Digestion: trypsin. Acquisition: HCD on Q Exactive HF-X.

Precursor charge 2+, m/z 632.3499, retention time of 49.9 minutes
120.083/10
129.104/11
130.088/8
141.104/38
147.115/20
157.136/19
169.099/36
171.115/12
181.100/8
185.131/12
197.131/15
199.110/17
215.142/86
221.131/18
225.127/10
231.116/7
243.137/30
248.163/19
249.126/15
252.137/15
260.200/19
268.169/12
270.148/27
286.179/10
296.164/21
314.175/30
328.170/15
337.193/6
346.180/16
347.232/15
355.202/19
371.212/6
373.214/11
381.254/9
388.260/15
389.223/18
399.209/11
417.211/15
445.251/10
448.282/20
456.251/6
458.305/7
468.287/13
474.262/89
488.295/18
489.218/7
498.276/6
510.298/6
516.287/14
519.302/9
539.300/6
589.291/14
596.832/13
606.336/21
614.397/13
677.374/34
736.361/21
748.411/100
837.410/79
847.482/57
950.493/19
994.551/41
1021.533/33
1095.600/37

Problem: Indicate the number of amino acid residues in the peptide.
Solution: 13 amino acid residues.

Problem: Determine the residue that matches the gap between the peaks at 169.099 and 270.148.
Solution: Observed difference: 101.049. Matching residue: threonine (T). Residue mass: 101.048.

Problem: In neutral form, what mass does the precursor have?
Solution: Neutral mass: 1262.685 Da; formula: (m/z − 1.00728) × 2.

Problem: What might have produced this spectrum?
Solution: {"APTFVAASMGAIK": 0.99}

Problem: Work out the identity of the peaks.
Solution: y8+ 748.411 | y9+ 847.482 | y10+ 994.551 | a2+ 141.104 | y11+ 1095.600 | b2+ 169.099 | y7+ 677.374 | b3+ 270.148 | y6+ 606.336 | y1+ 147.115 | internal-AI-CO 157.136 | y2+ 260.200 | internal-TF-CO 221.131 | a5+ 488.295 | internal-FVAA 389.223 | internal-PT 199.110 | internal-PTF 346.180 | b3-H2O+ 252.137 | internal-TF 249.126 | y4+ 388.260 | internal-PTF-H2O 328.170 | b5+ 516.287 | y12++ 596.832 | internal-AI 185.131 | internal-VA 171.115 | y1-H2O+ 129.104 | b4-H2O+ 399.209 | internal-PTFV 445.251 | imm. F 120.083 | y5+ 519.302 | internal-PT-H2O 181.100 | y1-NH3+ 130.088 | internal-TF-H2O 231.116 | y11-H2O++ 539.300 | b5-H2O+ 498.276

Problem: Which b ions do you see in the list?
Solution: b2, b3 and b5.

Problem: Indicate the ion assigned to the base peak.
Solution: m/z 748.411 is identified as y8+, representing the last 8 residues (AASMGAIK), charge 1+.

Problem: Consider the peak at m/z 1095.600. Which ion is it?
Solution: The peak at m/z 1095.600 is assigned to y11+, which represents the last 11 residues (TFVAASMGAIK), charge 1+.

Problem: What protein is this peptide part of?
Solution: Class II fructose-1,6-bisphosphate aldolase (fba, A0AB35G136, Leuconostoc gelidum), residues 43 to 55; number of other genes with the same peptide: 1.